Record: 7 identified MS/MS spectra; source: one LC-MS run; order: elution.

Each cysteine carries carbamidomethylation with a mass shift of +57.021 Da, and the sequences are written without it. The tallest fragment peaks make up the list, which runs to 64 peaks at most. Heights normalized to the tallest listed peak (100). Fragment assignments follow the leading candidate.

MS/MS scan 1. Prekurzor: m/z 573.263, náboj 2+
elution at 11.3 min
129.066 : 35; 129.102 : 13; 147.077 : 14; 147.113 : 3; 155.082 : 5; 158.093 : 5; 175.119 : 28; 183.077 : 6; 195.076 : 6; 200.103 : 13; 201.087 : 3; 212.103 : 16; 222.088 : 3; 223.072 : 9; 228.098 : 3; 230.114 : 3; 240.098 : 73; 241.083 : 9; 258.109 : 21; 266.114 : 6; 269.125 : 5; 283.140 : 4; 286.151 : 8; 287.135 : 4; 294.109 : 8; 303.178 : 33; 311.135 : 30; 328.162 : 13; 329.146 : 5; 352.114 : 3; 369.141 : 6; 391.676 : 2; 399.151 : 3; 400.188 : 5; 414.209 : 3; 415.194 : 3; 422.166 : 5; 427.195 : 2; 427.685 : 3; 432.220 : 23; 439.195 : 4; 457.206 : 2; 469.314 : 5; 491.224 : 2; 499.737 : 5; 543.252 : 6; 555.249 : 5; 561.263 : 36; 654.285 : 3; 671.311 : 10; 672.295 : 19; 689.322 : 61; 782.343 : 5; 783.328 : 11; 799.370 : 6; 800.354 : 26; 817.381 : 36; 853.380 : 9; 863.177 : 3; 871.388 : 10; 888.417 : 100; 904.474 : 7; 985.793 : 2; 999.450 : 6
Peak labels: y1 +R at 175.12, y2 +Q at 303.18, y3 +E at 432.22, y4 +E at 561.26, y5 +Q at 689.32, y6 +Q at 817.38, y7 +A at 888.42, b2 +EQ at 258.11, b3 +A at 329.15, b4 +Q at 457.21, y1-NH3 at 158.09, y2-NH3 at 286.15, y3-H2O at 414.21, y3-NH3 at 415.19, y4-H2O at 543.25, y5-H2O at 671.31, y5-NH3 at 672.30, y6-H2O at 799.37, y6-NH3 at 800.35, y6-H2O^2 at 400.19, y7-NH3 at 871.39, y8-NH3 at 999.45, y8-H2O^2 at 499.74, b2-H2O at 240.10, b2-NH3 at 241.08, b3-H2O at 311.14, b4-H2O at 439.20, a2 at 230.11, int QA at 200.10, int QAQ at 328.16
Call: EQAQQEEQR
Certainty: very high, 99%
Protein: Transcription factor EB (TFEB, P19484); Precursor neutral mass: 1144.511 Da

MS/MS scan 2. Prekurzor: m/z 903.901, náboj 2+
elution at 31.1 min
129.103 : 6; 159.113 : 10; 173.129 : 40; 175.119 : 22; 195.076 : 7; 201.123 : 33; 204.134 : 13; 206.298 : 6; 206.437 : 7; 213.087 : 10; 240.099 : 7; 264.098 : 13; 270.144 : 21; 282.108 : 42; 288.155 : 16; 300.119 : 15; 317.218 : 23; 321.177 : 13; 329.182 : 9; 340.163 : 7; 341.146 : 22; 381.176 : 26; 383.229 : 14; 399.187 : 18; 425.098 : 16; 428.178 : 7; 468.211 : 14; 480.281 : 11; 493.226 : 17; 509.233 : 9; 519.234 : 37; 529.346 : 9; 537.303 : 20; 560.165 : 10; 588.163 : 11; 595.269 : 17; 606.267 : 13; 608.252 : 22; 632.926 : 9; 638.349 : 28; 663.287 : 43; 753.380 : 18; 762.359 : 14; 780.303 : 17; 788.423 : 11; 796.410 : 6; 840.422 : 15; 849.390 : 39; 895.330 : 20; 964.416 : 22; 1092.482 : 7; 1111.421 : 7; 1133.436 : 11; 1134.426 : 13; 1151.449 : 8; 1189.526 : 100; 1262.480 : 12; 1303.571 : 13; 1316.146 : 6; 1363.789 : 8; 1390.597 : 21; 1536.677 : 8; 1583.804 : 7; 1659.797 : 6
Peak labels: y1 +R at 175.12, y4 +PCS at 519.23, y5 +S at 606.27, y6 +G at 663.29, y7 +V at 762.36, y8 +S at 849.39, y9 +D at 964.42, y10 +Q at 1092.48, y11 +P at 1189.53, y11^2 at 595.27, y12 +N at 1303.57, y13 +S at 1390.60, b2-H2O at 213.09, b3-H2O at 300.12, b4-H2O at 399.19, int NPQ at 340.16, int PQD at 341.15, int PQDS at 428.18
Call: [Acetyl]-TSSVSNPQDSVGSPCSR
Certainty: very high, 99%
Protein: Paxillin (PXN, P49023); Precursor neutral mass: 1805.787 Da

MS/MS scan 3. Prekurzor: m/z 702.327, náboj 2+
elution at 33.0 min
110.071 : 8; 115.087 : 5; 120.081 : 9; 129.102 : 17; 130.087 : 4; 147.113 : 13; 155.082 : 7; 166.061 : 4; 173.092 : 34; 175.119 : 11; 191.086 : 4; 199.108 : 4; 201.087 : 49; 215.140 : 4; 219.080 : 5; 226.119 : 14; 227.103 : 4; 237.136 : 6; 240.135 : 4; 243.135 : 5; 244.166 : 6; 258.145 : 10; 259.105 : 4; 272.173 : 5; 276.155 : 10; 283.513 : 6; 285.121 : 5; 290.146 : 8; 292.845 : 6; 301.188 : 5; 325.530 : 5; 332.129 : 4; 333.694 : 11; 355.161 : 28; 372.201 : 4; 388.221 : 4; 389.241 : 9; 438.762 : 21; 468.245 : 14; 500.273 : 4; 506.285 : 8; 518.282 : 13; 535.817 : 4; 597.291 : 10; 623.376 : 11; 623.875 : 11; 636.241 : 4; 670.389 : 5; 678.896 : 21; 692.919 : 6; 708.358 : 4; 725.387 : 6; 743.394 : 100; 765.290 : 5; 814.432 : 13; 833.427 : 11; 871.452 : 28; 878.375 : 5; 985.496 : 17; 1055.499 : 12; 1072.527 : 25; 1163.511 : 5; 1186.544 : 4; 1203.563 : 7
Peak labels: y1 +K at 147.11, y2 +E at 276.16, y3 +L at 389.24, y4 +E at 518.28, y6 +PQ at 743.39, y6^2 at 372.20, y7 +A at 814.43, y8 +G at 871.45, y9 +N at 985.50, y10 +S at 1072.53, y11 +M at 1203.56, b2 +AE at 201.09, b3 +M at 332.13, y1-H2O at 129.10, y1-NH3 at 130.09, y2-H2O at 258.15, y4-H2O at 500.27, y6-H2O at 725.39, y10-NH3 at 1055.50, y11-NH3 at 1186.54, a2 at 173.09, int MS-CO at 191.09, int EL-CO at 215.14, int MS at 219.08, int PQ at 226.12, int EL at 243.14, int SNG at 259.11, int PQE at 355.16, int PQEL at 468.25, int PQELE at 597.29
Call: AEMSNGAPQELEK
Certainty: very high, 99%
Protein: Zinc finger protein Aiolos (IKZF3, Q9UKT9); Precursor neutral mass: 1402.639 Da

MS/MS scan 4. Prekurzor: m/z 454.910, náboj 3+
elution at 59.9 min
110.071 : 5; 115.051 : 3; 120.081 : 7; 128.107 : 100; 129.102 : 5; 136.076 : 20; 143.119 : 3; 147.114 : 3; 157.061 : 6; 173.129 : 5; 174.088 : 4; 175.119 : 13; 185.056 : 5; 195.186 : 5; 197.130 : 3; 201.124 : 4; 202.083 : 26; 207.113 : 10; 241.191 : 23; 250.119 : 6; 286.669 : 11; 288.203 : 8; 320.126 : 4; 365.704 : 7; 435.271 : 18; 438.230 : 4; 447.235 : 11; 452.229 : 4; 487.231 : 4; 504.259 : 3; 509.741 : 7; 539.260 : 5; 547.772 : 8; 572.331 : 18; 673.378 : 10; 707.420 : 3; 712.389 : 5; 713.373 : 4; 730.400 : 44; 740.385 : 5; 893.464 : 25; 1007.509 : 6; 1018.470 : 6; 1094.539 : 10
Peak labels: y1 +R at 175.12, y2 +I at 288.20, y3 +F at 435.27, y4 +H at 572.33, y4^2 at 286.67, y5 +T at 673.38, y6 +G at 730.40, y6^2 at 365.70, y7 +Y at 893.46, y7^2 at 447.24, y8 +N at 1007.51, y8^2 at 504.26, y9 +S at 1094.54, y9^2 at 547.77, y6-H2O at 712.39, y6-NH3 at 713.37, y7-H2O^2 at 438.23, y9-NH3^2 at 539.26, a1 at 128.11, a2 at 241.19, int IS-CO at 173.13, int SN-CO at 174.09, int IS at 201.12, int SN at 202.08, imm(H) at 110.07, imm(F) at 120.08, imm(Y) at 136.08
Call: [Acetyl]-LISNYGTHFIR
Certainty: very high, 99%
Protein: Perforin-1 (PRF1, P14222); Precursor neutral mass: 1361.708 Da

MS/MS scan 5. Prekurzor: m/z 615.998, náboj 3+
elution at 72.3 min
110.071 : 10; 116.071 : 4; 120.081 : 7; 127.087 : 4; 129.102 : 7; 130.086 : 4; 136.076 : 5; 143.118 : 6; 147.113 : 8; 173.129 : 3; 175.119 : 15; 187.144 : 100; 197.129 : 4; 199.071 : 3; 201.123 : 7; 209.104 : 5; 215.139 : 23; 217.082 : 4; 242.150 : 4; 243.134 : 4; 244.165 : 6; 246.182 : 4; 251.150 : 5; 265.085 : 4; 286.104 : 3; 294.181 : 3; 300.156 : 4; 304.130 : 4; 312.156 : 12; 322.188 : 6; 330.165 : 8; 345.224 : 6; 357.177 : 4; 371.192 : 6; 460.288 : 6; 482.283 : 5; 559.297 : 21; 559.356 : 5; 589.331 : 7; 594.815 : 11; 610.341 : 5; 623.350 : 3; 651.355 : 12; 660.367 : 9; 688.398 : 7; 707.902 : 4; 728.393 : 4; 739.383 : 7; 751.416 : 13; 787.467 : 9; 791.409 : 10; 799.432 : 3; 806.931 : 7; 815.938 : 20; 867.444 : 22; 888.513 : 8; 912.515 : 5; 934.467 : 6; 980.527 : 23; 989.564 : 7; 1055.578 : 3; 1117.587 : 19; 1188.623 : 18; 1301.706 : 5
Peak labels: y1 +R at 175.12, y3 +GL at 345.22, y4 +H at 482.28, y5 +Q at 610.34, y6 +E at 739.38, y7 +Q at 867.44, y8 +L at 980.53, y9 +H at 1117.59, y9^2 at 559.30, y10 +A at 1188.62, y10^2 at 594.82, y11 +L at 1301.71, y11^2 at 651.36, y12^2 +L at 707.90, y13^2 +S at 751.42, y14^2 +E at 815.94, b2 +TL at 215.14, y14-H2O^2 at 806.93, b2-H2O at 197.13, a2 at 187.14, int SL-CO at 173.13, int ES-H2O at 199.07, int SL at 201.12, int AH at 209.10, int ES at 217.08, int LQ at 242.15, int LE at 243.13, int HL at 251.15, int LES-H2O at 312.16, int LAH at 322.19, int LES at 330.17, int LQE at 371.19, imm(H) at 110.07
Call: TLESLLAHLQEQHGLR picked at isotope +1
Certainty: high, 90%
Protein: Ubiquitin-like modifier-activating enzyme 7 (UBA7, P41226); Precursor neutral mass: 1844.972 Da (M+1 peak)

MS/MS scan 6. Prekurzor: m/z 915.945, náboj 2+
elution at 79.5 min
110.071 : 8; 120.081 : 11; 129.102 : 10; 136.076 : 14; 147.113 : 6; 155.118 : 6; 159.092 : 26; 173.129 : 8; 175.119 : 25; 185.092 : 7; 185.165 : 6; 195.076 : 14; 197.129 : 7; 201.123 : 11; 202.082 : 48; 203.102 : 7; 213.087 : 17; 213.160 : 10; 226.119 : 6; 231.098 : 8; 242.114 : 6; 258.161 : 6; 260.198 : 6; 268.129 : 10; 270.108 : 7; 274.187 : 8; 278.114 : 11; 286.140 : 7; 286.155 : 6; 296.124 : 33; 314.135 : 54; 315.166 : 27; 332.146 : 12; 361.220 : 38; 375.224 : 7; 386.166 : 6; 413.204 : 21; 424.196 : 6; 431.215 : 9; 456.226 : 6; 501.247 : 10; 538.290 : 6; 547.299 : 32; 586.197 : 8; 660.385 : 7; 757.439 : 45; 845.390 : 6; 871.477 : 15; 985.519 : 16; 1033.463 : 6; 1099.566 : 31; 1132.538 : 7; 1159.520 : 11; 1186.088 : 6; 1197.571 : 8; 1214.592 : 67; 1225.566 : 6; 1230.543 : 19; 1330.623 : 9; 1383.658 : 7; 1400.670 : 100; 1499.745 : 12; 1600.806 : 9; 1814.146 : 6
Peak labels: y1 +R at 175.12, y2 +V at 274.19, y3 +S at 361.22, y4 +W at 547.30, y5 +I at 660.39, y6 +P at 757.44, y7 +N at 871.48, y8 +N at 985.52, y9 +N at 1099.57, y10 +D at 1214.59, y11 +W at 1400.67, y12 +V at 1499.75, b2 +[Acetyl]-TS at 231.10, b3 +T at 332.15, b4 +V at 431.22, y10-NH3 at 1197.57, y11-NH3 at 1383.66, b2-H2O at 213.09, b3-H2O at 314.14, b4-H2O at 413.20, a2 at 203.10, int TV-CO at 173.13, int TV at 201.12, int VW-CO at 258.16, int VW at 286.16, imm(W) at 159.09
Call: [Acetyl]-TSTVWDNNNPIWSVR
Certainty: very high, 99%
Protein: Perforin-1 (PRF1, P14222); Precursor neutral mass: 1829.875 Da

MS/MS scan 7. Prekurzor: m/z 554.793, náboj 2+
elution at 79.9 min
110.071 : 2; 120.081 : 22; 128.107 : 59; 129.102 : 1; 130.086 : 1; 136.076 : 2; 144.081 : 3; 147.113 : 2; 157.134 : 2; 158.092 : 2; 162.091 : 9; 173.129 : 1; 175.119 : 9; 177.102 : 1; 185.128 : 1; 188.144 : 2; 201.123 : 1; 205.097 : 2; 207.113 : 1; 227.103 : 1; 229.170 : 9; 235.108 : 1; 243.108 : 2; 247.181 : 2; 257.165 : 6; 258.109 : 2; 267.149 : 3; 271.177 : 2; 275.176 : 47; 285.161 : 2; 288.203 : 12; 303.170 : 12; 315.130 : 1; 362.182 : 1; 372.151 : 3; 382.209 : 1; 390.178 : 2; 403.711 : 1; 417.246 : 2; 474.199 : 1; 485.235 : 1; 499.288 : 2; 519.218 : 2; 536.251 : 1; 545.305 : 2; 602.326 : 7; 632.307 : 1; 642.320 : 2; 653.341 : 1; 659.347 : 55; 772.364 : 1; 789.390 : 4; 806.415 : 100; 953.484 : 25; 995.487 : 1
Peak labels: y1 +R at 175.12, y2 +L at 288.20, y3 +E at 417.25, y4 +Q at 545.31, y5 +G at 602.33, y6 +G at 659.35, y7 +F at 806.42, y7^2 at 403.71, y8 +F at 953.48, b2 +[Acetyl]-LF at 303.17, y1-NH3 at 158.09, y2-NH3 at 271.18, y6-NH3 at 642.32, y7-NH3 at 789.39, b2-H2O at 285.16, a1 at 128.11, a2 at 275.18, int FG-CO at 177.10, int FG at 205.10, int GGQ at 243.11, int QE at 258.11, int GQE at 315.13, int GGQE at 372.15, int FGGQ at 390.18, imm(F) at 120.08
Call: [Acetyl]-LFFGGQELR
Certainty: very high, 99%
Protein: Perforin-1 (PRF1, P14222); Precursor neutral mass: 1107.571 Da

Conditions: Sample organism: Homo sapiens. The peptides result from digestion with trypsin. These are HCD spectra.